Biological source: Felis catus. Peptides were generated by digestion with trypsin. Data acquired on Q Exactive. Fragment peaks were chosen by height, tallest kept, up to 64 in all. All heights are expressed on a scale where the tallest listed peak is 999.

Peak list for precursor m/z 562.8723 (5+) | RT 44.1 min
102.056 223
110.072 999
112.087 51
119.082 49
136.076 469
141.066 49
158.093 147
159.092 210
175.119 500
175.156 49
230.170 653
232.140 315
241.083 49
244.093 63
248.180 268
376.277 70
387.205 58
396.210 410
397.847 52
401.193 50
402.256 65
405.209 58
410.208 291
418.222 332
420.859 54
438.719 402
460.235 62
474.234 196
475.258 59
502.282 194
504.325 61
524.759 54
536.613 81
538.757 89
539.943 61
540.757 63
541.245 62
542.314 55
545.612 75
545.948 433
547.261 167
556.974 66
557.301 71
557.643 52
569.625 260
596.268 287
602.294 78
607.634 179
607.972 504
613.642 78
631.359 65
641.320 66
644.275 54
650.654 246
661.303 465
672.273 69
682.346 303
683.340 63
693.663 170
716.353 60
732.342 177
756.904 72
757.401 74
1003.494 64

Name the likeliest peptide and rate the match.
(+229.16)-HGNSGHGAEDSK(+229.16)ADQEANEWGR (99%)

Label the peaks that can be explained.
102.06 [imm E] | 110.07 [imm H] | 112.09 [imm R-NH3] | 158.09 [y1-NH3] | 159.09 [imm W] | 175.12 [y1] | 230.17 [cleaved tag] | 232.14 [y2] | 244.09 [internal DQ] | 397.85 [b10^3] | 401.19 [y3-NH3] | 410.21 [b6^2] | 418.22 [y3] | 438.72 [b7^2] | 474.23 [b8^2] | 538.76 [b9^2] | 545.95 [b12^3] | 547.26 [y4] | 569.63 [b13^3] | 596.27 [b10^2] | 607.97 [b14^3] | 631.36 [internal DSK(+229.16)A] | 644.28 [y5-NH3] | 650.65 [b15^3] | 661.30 [y5] | 682.35 [b5] | 693.66 [b16^3] | 732.34 [y6]

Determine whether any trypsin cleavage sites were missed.
1: after K12.

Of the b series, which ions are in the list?
b5, b6, b7, b8, b9, b10, b12, b13, b14, b15 and b16.